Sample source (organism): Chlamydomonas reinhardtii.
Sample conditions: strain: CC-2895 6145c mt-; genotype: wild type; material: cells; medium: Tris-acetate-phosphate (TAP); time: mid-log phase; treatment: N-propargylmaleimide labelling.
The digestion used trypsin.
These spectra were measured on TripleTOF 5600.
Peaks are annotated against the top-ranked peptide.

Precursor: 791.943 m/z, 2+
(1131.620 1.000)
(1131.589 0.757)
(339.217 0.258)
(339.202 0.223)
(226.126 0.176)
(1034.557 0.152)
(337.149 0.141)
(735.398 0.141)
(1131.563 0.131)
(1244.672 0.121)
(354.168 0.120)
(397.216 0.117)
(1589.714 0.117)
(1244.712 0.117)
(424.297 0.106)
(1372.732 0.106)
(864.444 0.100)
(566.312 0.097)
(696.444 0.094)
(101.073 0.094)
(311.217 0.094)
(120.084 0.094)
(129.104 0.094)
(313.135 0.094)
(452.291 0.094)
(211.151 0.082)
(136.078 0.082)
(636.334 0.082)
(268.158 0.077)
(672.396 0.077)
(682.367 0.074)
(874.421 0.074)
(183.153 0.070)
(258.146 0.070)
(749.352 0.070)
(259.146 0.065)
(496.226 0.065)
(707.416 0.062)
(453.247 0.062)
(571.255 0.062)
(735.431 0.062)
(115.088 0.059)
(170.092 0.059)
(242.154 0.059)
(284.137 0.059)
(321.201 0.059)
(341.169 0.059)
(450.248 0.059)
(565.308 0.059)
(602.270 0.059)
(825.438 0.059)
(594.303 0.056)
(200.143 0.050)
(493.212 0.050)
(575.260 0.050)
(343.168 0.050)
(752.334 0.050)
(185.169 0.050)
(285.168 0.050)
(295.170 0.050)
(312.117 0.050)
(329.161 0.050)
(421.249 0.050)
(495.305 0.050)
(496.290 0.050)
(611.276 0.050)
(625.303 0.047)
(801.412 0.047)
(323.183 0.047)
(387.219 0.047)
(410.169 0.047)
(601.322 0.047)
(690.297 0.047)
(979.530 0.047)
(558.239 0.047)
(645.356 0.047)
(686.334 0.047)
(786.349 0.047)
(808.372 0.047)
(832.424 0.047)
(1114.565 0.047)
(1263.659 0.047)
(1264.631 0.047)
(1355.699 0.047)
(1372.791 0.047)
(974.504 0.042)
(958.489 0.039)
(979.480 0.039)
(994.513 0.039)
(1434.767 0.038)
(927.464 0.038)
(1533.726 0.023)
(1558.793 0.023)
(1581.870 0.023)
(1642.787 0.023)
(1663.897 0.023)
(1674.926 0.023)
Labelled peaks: 450.248 -> y3 +FQR, 636.334 -> y4 +W, 735.398 -> y5 +V, 864.444 -> y6 +E, 1034.557 -> y8 +GL, 1131.589 -> y9 +P, 566.312 -> y9(2+), 1244.672 -> y10 +I, 1372.732 -> y11 +Q, 339.202 -> b3 +IPQ, 452.291 -> b4 +I, 285.168 -> y2-H2O, 1114.565 -> y9-NH3, 1355.699 -> y11-NH3, 1263.659 -> b11-NH3, 183.153 -> a2, 424.297 -> a4, 101.073 -> immonium Q, 120.084 -> immonium F
ID: IPQIPGLEVWFQR
Confidence: high, 99%
Chemical formula: C76H115N19O18 | Share of listed intensity explained: 30% | Protein match: ATP phosphoribosyltransferase (CHLRE_09g410650v5, A0A2K3DFM2) | Neutral mass: 1581.871 Da | Order not shown by the fragments: I1-P2, G6-L7, F11-R13